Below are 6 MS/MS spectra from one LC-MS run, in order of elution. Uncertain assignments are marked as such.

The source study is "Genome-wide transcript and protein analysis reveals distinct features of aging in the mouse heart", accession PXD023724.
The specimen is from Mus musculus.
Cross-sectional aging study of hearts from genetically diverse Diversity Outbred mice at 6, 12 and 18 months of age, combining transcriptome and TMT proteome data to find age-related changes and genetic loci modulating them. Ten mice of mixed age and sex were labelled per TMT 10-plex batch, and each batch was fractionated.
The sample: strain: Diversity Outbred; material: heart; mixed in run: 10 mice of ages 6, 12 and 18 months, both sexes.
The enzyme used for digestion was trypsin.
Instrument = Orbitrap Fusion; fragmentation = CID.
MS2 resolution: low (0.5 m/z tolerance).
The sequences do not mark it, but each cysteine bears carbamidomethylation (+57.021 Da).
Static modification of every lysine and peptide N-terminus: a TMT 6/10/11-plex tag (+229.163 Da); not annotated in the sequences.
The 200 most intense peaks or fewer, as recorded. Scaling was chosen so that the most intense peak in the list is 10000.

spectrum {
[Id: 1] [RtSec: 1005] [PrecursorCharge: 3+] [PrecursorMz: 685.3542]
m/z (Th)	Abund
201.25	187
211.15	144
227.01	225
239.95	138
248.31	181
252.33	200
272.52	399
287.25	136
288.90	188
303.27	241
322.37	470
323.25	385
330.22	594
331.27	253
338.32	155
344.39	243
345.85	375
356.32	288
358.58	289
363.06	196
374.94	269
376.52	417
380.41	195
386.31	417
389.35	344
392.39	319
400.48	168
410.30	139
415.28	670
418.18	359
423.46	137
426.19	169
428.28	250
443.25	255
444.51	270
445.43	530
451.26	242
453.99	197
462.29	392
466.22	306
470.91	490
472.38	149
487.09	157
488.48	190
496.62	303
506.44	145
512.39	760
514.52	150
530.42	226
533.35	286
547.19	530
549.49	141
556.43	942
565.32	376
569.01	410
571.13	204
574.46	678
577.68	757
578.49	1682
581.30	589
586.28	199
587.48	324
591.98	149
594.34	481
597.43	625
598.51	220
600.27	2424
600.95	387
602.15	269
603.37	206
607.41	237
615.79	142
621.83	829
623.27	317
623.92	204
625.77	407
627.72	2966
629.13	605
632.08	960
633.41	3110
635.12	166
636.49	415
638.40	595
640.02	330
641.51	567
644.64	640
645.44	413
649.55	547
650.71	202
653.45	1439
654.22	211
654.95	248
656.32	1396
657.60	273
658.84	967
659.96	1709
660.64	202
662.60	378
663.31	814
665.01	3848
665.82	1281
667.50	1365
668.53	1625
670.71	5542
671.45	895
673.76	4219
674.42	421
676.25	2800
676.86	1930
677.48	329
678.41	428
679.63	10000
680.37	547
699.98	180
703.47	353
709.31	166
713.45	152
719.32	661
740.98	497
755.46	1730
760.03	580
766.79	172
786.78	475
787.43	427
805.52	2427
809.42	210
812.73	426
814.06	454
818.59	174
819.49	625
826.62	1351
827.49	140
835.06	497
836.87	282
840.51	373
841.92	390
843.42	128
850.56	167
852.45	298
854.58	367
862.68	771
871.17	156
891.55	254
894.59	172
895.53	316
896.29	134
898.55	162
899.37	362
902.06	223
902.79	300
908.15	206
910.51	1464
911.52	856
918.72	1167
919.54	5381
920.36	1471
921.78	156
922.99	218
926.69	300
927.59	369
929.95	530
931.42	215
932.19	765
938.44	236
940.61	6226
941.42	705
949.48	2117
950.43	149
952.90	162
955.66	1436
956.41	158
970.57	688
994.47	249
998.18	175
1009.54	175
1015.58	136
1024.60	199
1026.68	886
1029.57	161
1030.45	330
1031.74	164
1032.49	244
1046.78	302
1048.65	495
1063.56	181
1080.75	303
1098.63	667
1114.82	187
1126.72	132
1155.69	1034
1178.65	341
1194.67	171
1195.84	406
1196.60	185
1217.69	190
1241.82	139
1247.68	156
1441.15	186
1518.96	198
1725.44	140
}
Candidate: not identified

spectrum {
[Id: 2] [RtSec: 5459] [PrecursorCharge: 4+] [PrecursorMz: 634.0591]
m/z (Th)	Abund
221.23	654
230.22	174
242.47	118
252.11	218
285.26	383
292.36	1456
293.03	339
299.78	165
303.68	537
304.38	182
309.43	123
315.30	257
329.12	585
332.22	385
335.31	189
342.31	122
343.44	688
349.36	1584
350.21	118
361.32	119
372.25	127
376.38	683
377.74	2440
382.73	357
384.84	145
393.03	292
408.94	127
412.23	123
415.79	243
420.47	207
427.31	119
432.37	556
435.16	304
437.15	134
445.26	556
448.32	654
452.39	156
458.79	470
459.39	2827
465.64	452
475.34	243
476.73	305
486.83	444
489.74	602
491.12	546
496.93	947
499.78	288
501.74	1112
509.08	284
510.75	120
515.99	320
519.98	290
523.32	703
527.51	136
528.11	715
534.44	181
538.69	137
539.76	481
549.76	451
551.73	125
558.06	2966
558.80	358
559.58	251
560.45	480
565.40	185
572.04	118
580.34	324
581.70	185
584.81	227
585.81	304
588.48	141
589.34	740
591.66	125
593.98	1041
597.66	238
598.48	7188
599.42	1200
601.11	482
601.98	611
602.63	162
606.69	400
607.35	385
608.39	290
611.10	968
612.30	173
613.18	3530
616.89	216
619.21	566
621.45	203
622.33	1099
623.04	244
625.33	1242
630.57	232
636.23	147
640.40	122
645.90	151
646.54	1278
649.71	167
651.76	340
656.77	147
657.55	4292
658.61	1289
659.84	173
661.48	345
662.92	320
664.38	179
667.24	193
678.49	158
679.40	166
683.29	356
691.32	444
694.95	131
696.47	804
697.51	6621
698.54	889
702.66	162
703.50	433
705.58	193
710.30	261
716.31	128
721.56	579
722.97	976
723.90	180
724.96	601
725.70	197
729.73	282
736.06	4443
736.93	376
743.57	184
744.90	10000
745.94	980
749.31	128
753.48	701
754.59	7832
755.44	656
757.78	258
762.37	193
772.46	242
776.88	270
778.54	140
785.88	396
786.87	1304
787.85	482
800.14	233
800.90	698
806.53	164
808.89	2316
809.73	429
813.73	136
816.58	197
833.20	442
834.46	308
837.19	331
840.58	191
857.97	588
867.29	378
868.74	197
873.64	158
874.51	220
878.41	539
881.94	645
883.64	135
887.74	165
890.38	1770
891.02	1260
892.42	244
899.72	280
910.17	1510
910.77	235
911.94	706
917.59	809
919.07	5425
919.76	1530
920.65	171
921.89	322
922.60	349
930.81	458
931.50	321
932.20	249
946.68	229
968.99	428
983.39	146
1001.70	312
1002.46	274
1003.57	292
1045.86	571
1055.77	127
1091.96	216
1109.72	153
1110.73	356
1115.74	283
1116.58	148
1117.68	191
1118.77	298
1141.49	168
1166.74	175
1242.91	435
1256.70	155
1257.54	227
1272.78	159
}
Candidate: IPSAVGYQPTLATDM[+15.9949]GTMQER, carrying a sodium ion in place of a proton (+21.982 Da) at an undetermined site, 80%; or IPSAVGYQPTLATDMGTM[+15.9949]QER with a sodium ion in place of a proton (+21.982 Da); the site is not settled, 10%
The peaks do not settle the modification site.
Fragment annotation for the first candidate: 343.44 (b1) | 349.36 (b5++) | 432.37 (y3) | 459.39 (b7++) | 598.48 (b4) | 599.42 (b4 isotope) | 622.33 (b10++) | 696.47 (y12++) | 697.51 (b5) | 698.54 (b5 isotope) | 736.06 (y13-H2O++) | 744.90 (y13++) | 754.59 (b6) | 755.44 (b6 isotope) | 808.89 (y14++) | 890.38 (y15++) | 910.17 (y16-H2O++) | 917.59 (b7) | 919.07 (y16++)

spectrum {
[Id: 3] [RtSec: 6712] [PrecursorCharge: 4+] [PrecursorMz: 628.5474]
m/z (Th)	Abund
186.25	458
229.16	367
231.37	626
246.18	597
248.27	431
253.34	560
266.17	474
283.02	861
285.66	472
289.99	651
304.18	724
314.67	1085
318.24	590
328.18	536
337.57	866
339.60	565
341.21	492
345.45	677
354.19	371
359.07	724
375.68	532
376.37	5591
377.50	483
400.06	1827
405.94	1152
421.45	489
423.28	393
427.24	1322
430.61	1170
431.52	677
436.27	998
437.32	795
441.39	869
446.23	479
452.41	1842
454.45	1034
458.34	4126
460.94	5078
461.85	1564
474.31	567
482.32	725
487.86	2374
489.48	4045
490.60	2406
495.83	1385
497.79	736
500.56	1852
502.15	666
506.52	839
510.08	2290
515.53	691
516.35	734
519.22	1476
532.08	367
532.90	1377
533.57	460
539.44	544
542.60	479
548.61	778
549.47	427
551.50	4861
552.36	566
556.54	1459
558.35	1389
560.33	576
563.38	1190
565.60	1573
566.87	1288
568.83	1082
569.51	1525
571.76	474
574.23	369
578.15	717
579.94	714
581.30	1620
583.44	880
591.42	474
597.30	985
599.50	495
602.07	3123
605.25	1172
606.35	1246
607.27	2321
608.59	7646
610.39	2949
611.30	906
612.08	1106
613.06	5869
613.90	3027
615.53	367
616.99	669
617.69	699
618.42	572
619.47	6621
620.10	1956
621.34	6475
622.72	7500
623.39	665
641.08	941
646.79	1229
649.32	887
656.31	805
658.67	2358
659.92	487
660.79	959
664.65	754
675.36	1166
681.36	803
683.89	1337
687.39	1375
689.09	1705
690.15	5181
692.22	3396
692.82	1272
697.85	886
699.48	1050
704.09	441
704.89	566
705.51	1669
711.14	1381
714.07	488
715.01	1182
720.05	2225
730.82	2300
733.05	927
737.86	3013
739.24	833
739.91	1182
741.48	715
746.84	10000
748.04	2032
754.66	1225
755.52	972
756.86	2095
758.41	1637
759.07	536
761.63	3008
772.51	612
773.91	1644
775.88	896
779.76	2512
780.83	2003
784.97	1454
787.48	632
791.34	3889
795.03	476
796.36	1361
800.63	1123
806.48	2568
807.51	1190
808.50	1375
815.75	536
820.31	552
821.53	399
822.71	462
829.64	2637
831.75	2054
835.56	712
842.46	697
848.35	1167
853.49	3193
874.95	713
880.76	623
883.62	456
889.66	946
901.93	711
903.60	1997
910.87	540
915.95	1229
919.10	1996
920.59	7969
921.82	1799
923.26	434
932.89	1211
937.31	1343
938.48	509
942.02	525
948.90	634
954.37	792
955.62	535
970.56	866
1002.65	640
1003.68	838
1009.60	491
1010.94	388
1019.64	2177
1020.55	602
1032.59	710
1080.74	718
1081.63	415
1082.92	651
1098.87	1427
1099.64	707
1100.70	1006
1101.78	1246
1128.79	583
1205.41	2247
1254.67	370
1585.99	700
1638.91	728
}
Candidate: DLYANNVLSGGTTM[+15.9949]YPGIADR + a potassium ion in place of a proton (+37.956 Da) (site open), 85%; or DLYANNVLSGGTTMYP[+15.9949]GIADR with a potassium ion in place of a proton (+37.956 Da) (unlocalised), 5%
The peaks do not settle the modification site.
Fragment annotation for the first candidate: 328.18 (y2) | 458.34 (b2) | 460.94 (b6++) | 618.42 (y11++) | 621.34 (b3) | 646.79 (y12++) | 649.32 (y6-NH3) | 690.15 (y13++) | 692.22 (b4) | 746.84 (y14++) | 796.36 (y15++) | 806.48 (b5) | 807.51 (b5 isotope) | 853.49 (y16++) | 920.59 (b6) | 1019.64 (b7) | 1020.55 (b7 isotope)

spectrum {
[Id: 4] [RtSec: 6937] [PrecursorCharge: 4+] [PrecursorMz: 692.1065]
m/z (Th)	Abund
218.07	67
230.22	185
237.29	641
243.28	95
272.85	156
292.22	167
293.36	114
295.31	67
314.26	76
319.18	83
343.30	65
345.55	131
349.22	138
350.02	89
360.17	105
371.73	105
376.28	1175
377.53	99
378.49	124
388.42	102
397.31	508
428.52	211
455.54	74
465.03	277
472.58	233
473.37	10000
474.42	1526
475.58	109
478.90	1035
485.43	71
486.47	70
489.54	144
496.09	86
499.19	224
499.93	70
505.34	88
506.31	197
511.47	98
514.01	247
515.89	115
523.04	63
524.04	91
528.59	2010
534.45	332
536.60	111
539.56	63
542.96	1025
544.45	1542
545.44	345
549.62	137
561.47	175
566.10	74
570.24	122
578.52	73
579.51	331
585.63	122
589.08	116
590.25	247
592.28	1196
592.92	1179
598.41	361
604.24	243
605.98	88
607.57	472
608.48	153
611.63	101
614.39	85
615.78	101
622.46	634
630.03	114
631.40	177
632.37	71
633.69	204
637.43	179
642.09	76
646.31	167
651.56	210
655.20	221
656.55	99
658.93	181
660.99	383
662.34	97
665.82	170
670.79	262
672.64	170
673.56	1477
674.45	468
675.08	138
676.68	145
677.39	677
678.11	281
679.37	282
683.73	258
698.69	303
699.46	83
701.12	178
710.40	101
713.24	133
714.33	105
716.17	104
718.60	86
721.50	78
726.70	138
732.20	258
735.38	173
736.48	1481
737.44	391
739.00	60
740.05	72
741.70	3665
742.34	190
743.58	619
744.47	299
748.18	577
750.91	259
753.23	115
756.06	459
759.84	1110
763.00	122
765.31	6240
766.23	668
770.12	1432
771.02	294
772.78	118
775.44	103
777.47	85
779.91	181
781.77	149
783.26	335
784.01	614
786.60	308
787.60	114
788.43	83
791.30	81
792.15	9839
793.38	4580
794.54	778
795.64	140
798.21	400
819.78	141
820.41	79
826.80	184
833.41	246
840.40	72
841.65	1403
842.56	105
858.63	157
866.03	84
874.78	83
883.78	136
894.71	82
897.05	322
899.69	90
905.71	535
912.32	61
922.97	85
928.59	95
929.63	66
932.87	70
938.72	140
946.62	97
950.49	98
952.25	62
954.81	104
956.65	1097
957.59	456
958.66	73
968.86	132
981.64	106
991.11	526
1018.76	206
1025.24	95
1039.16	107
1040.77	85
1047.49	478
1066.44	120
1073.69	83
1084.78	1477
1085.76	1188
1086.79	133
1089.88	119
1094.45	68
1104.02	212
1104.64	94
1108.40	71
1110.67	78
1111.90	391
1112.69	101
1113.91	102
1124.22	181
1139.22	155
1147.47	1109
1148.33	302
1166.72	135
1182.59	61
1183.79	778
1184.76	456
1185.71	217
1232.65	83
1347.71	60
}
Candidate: none found

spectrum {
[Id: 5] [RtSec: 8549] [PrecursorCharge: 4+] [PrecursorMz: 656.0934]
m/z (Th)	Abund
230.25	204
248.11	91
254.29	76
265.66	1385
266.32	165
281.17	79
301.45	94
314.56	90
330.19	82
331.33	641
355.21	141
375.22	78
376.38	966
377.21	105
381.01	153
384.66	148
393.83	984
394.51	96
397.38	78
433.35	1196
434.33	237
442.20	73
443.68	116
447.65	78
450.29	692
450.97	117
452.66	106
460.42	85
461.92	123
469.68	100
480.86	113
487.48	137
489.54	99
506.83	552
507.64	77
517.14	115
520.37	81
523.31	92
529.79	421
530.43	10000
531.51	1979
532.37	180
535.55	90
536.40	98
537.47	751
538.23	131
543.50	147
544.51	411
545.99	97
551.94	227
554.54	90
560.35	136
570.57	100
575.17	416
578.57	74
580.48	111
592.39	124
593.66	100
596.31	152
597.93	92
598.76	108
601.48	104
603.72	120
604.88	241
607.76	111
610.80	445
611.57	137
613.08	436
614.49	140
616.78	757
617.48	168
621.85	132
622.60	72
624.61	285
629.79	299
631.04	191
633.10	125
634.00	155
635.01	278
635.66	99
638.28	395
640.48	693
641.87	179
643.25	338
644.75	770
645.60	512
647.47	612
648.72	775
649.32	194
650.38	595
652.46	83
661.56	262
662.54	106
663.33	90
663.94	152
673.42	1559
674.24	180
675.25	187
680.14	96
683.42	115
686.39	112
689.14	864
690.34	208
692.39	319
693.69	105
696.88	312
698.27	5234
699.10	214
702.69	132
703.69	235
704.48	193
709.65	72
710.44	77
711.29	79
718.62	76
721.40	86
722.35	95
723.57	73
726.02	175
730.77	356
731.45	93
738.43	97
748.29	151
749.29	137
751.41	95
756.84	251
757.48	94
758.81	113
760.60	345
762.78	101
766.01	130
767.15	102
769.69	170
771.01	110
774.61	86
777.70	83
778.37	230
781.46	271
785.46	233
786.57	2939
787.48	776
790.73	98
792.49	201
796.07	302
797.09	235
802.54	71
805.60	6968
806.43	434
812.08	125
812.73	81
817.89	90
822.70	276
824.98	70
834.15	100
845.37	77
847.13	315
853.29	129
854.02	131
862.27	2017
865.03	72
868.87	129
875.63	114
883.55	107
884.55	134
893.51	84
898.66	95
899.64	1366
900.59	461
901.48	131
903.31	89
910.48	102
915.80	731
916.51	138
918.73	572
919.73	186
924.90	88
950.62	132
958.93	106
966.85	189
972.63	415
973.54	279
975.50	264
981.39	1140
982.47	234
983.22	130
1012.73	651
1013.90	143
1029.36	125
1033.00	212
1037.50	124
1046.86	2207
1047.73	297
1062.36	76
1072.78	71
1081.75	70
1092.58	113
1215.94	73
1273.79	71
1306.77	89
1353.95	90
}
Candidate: SGLGELILPENEPGSSIMPGK + a calcium ion in place of two protons (+37.947 Da) (site open), 90%
Fragment annotation: 265.66 (y3++) | 331.33 (y4++) | 376.38 (y1) | 377.21 (y1 isotope) | 393.83 (b6++) | 433.35 (y2) | 434.33 (y2 isotope) | 530.43 (y3) | 531.51 (y3 isotope) | 544.51 (b4) | 551.94 (y9++) | 661.56 (y4) | 662.54 (y4 isotope) | 673.42 (b5 or y11++) | 756.84 (y12++) | 760.60 (b12++) | 786.57 (b6) | 787.48 (b6 isotope) | 805.60 (y13++) | 862.27 (y14++) | 899.64 (b7) | 900.59 (b7 isotope) | 918.73 (y15++) | 981.39 (b17++) | 1012.73 (b8) | 1013.90 (b8 isotope) | 1046.86 (b18++)

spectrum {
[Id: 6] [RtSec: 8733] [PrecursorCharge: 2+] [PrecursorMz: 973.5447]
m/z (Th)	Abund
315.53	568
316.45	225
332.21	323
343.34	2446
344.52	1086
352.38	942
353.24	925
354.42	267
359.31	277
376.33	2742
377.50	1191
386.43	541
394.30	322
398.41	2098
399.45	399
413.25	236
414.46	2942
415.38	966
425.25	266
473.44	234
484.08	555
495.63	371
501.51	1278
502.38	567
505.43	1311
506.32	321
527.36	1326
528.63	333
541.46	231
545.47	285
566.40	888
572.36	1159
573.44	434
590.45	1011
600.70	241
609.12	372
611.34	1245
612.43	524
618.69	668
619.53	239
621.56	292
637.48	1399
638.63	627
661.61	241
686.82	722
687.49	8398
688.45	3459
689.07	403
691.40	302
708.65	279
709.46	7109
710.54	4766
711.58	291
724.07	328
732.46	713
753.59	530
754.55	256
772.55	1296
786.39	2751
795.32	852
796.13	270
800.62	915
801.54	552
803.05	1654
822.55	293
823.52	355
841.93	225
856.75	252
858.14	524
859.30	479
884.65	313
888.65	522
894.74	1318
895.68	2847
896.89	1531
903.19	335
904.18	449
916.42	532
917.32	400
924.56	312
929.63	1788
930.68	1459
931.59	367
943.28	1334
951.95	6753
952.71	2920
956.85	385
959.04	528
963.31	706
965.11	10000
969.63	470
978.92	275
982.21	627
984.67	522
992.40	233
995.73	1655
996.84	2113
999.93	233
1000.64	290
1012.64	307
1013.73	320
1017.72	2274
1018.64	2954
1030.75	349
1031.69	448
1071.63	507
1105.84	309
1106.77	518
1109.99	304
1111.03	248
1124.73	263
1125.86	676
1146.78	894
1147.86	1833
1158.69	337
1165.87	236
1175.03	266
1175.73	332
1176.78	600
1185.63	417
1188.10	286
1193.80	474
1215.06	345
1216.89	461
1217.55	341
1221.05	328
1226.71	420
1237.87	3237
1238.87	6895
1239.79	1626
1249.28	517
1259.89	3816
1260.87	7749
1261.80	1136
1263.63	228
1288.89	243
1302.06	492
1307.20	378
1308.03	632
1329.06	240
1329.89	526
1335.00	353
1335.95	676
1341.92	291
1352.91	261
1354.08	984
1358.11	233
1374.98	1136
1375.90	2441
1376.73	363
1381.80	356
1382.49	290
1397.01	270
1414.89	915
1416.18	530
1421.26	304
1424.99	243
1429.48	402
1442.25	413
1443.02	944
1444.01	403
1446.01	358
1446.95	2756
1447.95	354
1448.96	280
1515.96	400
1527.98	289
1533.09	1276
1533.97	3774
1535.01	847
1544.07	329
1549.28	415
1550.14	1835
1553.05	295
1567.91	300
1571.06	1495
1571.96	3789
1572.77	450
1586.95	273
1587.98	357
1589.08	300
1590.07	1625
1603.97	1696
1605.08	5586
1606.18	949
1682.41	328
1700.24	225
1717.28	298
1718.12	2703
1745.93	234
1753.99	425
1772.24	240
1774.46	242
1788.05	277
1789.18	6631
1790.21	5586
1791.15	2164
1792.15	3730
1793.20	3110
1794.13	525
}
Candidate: LASADIETYLLEK with a sodium ion in place of a proton (+21.982 Da); the site is not settled, 90%
Fragment annotation: 343.34 (b1) | 376.33 (y1) | 386.43 (a2) | 414.46 (b2) | 415.38 (b2 isotope) | 473.44 (a3) | 501.51 (b3) | 502.38 (b3 isotope) | 527.36 (y2) | 572.36 (b4) | 573.44 (b4 isotope) | 687.49 (b5) | 688.45 (b5 isotope) | 753.59 (y4) | 754.55 (y4 isotope) | 772.55 (a6) | 800.62 (b6) | 801.54 (b6 isotope) | 929.63 (b7) | 1012.64 (b8-H2O) | 1017.72 (y6) | 1030.75 (b8) | 1146.78 (y7) | 1175.73 (b9-H2O) | 1193.80 (b9) | 1259.89 (y8) | 1288.89 (b10-H2O) | 1374.98 (y9) | 1533.09 (y11) | 1571.06 (b12) | 1586.95 (y12-NH3) | 1603.97 (y12)